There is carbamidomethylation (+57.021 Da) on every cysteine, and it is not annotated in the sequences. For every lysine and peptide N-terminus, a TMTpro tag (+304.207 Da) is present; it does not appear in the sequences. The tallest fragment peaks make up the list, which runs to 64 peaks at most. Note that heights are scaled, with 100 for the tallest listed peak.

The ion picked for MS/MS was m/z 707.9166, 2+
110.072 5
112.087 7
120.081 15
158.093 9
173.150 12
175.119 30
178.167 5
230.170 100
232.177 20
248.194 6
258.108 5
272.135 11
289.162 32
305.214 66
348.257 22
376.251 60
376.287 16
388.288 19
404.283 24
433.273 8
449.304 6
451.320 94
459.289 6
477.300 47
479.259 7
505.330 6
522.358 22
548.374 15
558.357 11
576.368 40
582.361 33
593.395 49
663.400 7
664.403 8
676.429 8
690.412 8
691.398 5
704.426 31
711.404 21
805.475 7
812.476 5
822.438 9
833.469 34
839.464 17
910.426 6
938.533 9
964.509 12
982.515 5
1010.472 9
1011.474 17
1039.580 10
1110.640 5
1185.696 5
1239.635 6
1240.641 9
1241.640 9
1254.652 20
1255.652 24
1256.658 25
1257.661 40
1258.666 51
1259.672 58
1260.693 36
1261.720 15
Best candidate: ATVQEMK
Reliability: 0.99
Mods: only the fixed ones
Chemical formula: C49[13C]14H109N11[15N]4O18S
Error: +2.8 ppm
Matched intensity: 42%
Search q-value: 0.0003
Measured neutral mass: 1413.819 Da
Order taken from the database: none
Peak labels: 451.32 y1, 582.36 y2, 711.40 y3, 839.46 y4, 938.53 y5, 1039.58 y6, 376.25 b1, 477.30 b2, 576.37 b3, 704.43 b4, 833.47 b5, 964.51 b6, 822.44 y4-NH3, 459.29 b2-H2O, 558.36 b3-H2O, 348.26 a1, 449.30 a2, 548.37 a3, 676.43 a4, 805.48 a5, 305.21 intact tag

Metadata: The specimen is from Arabidopsis thaliana. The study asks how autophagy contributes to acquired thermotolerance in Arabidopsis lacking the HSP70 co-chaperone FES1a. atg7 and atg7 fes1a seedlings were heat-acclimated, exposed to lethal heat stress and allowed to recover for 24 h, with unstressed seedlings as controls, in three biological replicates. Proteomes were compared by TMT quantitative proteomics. Sample conditions: material: seedlings; medium: MS solid medium. Peptides were produced with trypsin as the protease. Tandem mass spectra were obtained on Q Exactive HF by means of HCD fragmentation.